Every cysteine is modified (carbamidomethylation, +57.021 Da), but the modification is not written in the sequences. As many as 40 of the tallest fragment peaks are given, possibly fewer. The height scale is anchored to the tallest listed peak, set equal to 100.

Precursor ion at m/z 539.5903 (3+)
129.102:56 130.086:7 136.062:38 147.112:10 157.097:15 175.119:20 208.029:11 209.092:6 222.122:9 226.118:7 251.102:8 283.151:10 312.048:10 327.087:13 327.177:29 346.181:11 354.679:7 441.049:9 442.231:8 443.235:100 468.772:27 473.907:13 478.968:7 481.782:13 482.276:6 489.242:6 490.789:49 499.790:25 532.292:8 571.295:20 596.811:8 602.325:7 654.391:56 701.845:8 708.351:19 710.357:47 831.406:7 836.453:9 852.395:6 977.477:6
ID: VGS[Phospho]TENIKHQPGGGR, 0.80; VGST[Phospho]ENIKHQPGGGR, 0.20
The site of the modification is ambiguous.
Measured neutral mass: 1615.749 Da
Peak labels, assuming the first:
129.102 56 a2
130.086 7 ?
136.062 38 ?
147.112 10 ?
157.097 15 b2
175.119 20 y1
208.029 11 ?
209.092 6 ?
222.122 9 y5++
226.118 7 b3-H3PO4
251.102 8 ?
283.151 10 ?
312.048 10 ?
327.087 13 ?
327.177 29 ?
346.181 11 y4
354.679 7 y7++
441.049 9 ?
442.231 8 ?
443.235 100 y5
468.772 27 ?
473.907 13 ?
478.968 7 ?
481.782 13 ?
482.276 6 ?
489.242 6 ?
490.789 49 ?
499.790 25 ?
532.292 8 y10++
571.295 20 y6
596.811 8 y11++
602.325 7 ?
654.391 56 ?
701.845 8 ?
708.351 19 y7
710.357 47 y14-H3PO4++
831.406 7 ?
836.453 9 y8
852.395 6 ?
977.477 6 ?

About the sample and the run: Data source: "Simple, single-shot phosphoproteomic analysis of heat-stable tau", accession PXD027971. The study covers Macaca mulatta and Rattus norvegicus. Experimental condition: material: dorsolateral prefrontal cortex; time: 28.6 years of age; age group: aged; extract: heat-stable fraction, TiO2 phosphopeptide enrichment. The sample was digested using trypsin. For these measurements the instrument was Q Exactive.